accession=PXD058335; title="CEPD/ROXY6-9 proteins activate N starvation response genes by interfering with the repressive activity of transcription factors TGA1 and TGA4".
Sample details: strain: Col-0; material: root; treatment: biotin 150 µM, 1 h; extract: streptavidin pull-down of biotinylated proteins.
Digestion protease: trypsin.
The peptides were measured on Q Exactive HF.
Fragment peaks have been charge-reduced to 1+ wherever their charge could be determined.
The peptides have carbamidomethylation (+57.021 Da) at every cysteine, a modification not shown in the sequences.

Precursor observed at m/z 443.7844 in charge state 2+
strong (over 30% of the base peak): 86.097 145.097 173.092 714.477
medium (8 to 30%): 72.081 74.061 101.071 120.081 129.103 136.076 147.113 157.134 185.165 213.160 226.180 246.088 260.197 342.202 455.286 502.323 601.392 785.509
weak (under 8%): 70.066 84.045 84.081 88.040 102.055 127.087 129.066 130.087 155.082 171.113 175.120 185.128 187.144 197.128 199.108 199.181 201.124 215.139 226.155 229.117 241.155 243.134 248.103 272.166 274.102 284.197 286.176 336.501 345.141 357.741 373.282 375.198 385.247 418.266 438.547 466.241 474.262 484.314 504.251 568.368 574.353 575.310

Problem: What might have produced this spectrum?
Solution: TAIIDILK 99%

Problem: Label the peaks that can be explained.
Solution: a(1) at 74.061, immonium K-NH3 at 84.081, immonium L/I at 86.097, immonium D at 88.040, y(1)-H2O at 129.103, y(1)-NH3 at 130.087, a(2) at 145.097, y(1) at 147.113, b(2)-H2O at 155.082, internal AI-CO at 157.134, b(2) at 173.092, internal AI at 185.128, internal ID-CO at 201.124, internal ID at 229.117, y(2) at 260.197, b(3) at 286.176, internal IID at 342.202, y(6) 2+ at 357.741, y(3) at 373.282, internal IIDI at 455.286, y(5) at 601.392, y(6) at 714.477, y(7) at 785.509

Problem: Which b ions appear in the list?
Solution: b2 and b3.

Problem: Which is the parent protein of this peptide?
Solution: DEK domain-containing chromatin-associated protein 4 (DEK4, F4K4Y5), residues 693 to 700 (other genes whose proteins hold it: 4).